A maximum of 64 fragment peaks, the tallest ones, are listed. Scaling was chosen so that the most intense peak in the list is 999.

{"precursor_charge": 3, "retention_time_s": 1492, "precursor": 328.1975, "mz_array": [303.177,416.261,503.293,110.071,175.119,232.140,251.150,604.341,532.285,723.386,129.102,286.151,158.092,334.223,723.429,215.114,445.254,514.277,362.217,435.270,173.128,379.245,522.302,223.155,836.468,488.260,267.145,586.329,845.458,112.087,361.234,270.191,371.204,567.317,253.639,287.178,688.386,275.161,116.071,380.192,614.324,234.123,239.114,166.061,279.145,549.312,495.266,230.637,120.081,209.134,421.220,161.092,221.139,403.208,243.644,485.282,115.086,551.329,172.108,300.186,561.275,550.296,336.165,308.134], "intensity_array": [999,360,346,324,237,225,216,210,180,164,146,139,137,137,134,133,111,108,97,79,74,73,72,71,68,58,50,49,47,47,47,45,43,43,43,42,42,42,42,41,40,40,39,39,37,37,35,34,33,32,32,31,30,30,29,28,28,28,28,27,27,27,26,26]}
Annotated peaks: y1 +R (175.119); y2 +G (232.140); y3 +A (303.177); y4 +I (416.261); y5 +S (503.293); y6 +T (604.341); y7²⁺ +H (371.204); b3 +KLH (379.245); y1-NH3 (158.092); y2-NH3 (215.114); y3-NH3 (286.151); y5-H2O (485.282); y6-H2O (586.329); y7-H2O (723.386); y8-H2O (836.468); b3-H2O (361.234); b3-NH3 (362.217); b5-H2O (549.312); b5-NH3 (550.296); b5-H2O²⁺ (275.161); internal-LH-CO (223.155); internal-HT (239.114); internal-LH (251.150); H immonium (110.071); R-NH3 immonium (112.087)
Top candidate: KLHTSIAGR
Confidence in the match: 99%
PTMs: none
Molecular formula: C42H75N15O12
Calculated mass: 981.5720 Da
Matched intensity: 66%
Backbone bonds with an ion: 7 of 8
Protein: 3-hydroxy-3-methylglutaryl-coenzyme A reductase (HMGCR, P04035)
Location: 633-641
Species: Homo sapiens
Stretches of unproven order: K1-L2

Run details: Material from Homo sapiens was analysed. Recorded for this sample: strain: Jurkat; material: cells; health: T-cell acute lymphoblastic leukemia; treatment: lysis with Triton X-100; dose: 0.113% (w/v); detergent concentration: high relative to critical micelle concentration; extract: HLA class I immunoprecipitation (W6/32); fraction: pooled odd fractions. The workflow contained no protease digestion step. The instrument was Orbitrap Fusion Lumos.